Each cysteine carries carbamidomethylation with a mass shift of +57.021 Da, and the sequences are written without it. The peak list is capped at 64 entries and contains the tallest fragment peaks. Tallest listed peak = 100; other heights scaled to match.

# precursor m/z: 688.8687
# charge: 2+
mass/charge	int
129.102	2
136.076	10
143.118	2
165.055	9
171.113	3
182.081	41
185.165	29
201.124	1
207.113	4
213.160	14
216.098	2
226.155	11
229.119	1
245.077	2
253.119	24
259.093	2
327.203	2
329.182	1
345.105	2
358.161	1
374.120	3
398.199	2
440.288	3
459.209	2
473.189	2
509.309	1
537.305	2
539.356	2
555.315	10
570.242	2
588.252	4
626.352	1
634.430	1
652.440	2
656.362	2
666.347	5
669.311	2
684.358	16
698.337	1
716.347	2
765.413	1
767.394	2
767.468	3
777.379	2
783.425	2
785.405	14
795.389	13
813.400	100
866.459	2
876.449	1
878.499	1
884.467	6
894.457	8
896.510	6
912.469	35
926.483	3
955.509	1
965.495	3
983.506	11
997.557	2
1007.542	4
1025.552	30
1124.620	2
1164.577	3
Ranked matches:
1. VLPKTLDEEVAY (near certain)
Modified residues: none; Elemental formula: C63H101N13O21; Theoretical neutral mass: 1375.7235 Da; Mass error: -0.5 ppm
Assignments:
136.076: imm. Y
182.081: y1
185.165: a2
213.160: b2
253.119: y2
327.203: internal-PKT
358.161: internal-LDE
374.120: internal-DEE
440.288: internal-LPKT
459.209: internal-TLDE
473.189: internal-DEEV
539.356: b5
555.315: internal-PKTLD
634.430: b6-H2O
652.440: b6
684.358: internal-PKTLDE
767.468: b7
878.499: b8-H2O
896.510: b8
997.557: a9
1007.542: b9-H2O
1025.552: b9
1124.620: b10
1164.577: y10

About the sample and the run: Sample species: Caenorhabditis elegans. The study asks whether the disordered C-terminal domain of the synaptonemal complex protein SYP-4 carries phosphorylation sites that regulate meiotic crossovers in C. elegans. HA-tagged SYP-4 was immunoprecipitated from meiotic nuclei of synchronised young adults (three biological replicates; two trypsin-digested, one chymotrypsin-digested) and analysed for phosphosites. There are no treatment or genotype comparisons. Experimental condition: strain: syp-4::ha(ie29); gfp::cosa-1(meIs8); genotype: HA-tagged SYP-4, GFP-tagged COSA-1; material: meiotic nuclei from germline; time: young adult (48 hours after L1); medium: peptone-enriched nematode growth medium with E. coli OP50; treatment: bait: anti-HA antibody (SYP-4::HA); extract: anti-HA immunoprecipitation, in-gel digestion. Proteolytic enzyme: chymotrypsin.